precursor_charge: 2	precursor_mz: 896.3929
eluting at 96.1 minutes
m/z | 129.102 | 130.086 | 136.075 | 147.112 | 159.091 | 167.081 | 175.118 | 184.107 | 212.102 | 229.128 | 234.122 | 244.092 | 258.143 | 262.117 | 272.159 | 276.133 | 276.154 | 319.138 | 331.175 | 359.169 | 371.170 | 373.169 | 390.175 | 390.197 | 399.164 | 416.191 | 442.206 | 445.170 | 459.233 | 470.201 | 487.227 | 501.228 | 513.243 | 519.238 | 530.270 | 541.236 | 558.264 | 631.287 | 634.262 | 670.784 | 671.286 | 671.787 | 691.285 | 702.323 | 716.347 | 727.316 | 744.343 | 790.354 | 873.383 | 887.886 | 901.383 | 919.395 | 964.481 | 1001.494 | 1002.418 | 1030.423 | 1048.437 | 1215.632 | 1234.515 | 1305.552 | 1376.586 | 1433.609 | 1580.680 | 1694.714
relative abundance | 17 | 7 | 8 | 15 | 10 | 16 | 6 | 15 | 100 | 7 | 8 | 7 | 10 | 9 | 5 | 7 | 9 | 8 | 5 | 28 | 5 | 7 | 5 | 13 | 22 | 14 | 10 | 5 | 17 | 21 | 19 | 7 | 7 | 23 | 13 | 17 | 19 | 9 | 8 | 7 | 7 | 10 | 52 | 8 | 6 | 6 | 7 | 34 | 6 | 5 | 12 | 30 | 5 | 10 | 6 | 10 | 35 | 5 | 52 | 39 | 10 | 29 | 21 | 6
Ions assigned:
y1	147.112
y2	276.154
y3	390.197
y4	519.238
y5	634.262
y6	691.285
y7	790.354
y8	919.395
y9	1048.437
y10	1234.515
y11	1305.552
y12	1376.586
y13	1433.609
y14	1580.680
y15	1694.714
b2	212.102
b3	359.169
b4	416.191
b5	487.227
b6	558.264
b7	744.343
b8	873.383
b9	1002.418
y1-H2O	129.102
y1-NH3	130.086
y2-H2O	258.143
y3-NH3	373.169
y4-H2O	501.228
y8-H2O	901.383
y9-H2O	1030.423
b4-NH3	399.164
b5-NH3	470.201
b6-NH3	541.236
b7-NH3	727.316
a2	184.107
a3	331.175
a5	459.233
a6	530.270
a7	716.347
NF-CO internal	234.122
EN internal	244.092
NF internal	262.117
FGA internal	276.133
NFG internal	319.138
NFGA internal	390.175
WEE internal	445.170
imm. W	159.091
Suggested sequence: PNFGAAWEEVGDENEK (confidence 99%)
Modifications: none | Calculated mass: 1790.7748 Da | Explained intensity: 87% | Bond coverage: 15 of 15 | From protein: Coatomer subunit gamma (COPG2, A0A671Z1E9) | Location: 769-784 | Taxon: Sparus aurata | Neutral mass: 1790.771 Da

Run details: In terms of species, the sample is from Sparus aurata. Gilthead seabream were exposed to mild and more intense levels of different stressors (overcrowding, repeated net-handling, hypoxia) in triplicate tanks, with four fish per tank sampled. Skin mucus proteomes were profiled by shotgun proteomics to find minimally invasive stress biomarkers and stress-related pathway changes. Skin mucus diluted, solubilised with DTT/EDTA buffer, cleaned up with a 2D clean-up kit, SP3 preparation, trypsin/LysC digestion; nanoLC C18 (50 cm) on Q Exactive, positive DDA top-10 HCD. Conditions of this sample: material: skin mucus; treatment: hypoxia. The protease used was trypsin. The mass spectrometer was Q Exactive.